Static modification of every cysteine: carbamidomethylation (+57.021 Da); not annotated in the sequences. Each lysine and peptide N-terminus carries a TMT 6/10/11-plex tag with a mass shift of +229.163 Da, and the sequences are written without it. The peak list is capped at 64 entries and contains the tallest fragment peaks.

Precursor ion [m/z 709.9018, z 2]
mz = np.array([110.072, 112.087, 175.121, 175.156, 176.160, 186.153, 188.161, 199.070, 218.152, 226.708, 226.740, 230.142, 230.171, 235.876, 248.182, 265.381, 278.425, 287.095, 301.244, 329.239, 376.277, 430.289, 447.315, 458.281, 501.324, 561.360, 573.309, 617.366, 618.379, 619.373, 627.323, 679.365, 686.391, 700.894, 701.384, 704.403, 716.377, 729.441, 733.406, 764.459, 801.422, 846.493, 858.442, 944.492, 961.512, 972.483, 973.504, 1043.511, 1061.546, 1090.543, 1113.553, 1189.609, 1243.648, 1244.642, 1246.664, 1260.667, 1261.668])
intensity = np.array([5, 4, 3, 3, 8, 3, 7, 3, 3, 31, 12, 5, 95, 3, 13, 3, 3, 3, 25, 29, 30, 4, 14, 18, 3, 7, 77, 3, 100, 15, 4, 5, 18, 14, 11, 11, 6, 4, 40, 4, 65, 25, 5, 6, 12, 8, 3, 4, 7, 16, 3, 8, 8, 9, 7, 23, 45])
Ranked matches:
1. VEDLN[+0.9840]GNAK | high, 90%
Modifications: deamidation on N5
Formula: C55[13C]8H105N13[15N]2O21
Share of listed intensity explained: 72%
Cleavages seen: 8 of 8
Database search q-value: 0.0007
Peak annotations:
230.171	whole tag
287.095	int. N[+0.9840]GN
301.244	a1
329.239	b1
376.277	y1
430.289	a2
447.315	y2
458.281	b2
561.360	y3
573.309	b3
618.379	y4
619.373	y4 iso1
686.391	b4
700.894	precursor-H2O^2
701.384	precursor-NH3^2
716.377	y5-NH3
733.406	y5
801.422	b5
846.493	y6
858.442	b6
944.492	y7-NH3
961.512	y7
972.483	b7
1043.511	b8
1090.543	y8

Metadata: Organism(s): Arabidopsis thaliana. Sample details: material: whole seedlings. The protease used was trypsin. MS instrument: Q Exactive | fragmentation: HCD.